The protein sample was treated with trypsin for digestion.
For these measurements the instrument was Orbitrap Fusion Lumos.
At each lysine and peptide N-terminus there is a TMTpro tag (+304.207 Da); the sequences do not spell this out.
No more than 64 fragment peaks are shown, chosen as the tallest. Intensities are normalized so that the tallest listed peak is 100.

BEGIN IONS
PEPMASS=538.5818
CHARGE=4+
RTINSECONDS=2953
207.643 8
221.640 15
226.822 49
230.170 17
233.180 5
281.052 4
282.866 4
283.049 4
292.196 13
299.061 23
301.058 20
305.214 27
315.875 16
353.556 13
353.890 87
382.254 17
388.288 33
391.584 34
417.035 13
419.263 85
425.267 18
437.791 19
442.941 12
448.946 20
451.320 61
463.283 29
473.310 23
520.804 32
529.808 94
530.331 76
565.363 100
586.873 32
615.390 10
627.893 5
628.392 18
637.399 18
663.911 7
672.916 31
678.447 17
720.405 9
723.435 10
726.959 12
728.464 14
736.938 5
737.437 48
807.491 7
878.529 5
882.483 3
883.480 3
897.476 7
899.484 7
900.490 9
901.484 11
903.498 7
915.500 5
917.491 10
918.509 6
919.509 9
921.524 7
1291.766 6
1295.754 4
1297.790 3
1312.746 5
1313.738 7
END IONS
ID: HKANLTAQ[Deamidated]INK
Probability: 99%
Other possibilities: none found
Precursor error: -0.6 ppm | Matched intensity: 52% | Cleavages seen: 10 of 10 | Measured neutral mass: 2150.298 Da | Order not shown by the fragments: none
Peak identities:
b1++	221.640
b2+++	292.196
tag ion	305.214
b3+++	315.875
b4+++	353.890
b5+++	391.584
b6+++	425.267
b2++	437.791
b7+++	448.946
y1+	451.320
b3++	473.310
b4++	530.331
y2+	565.363
b5++	586.873
b6-H2O++	628.392
b6++	637.399
b7-H2O++	663.911
b7++	672.916
y3+	678.447
b8++	737.437
y4+	807.491
y5+	878.529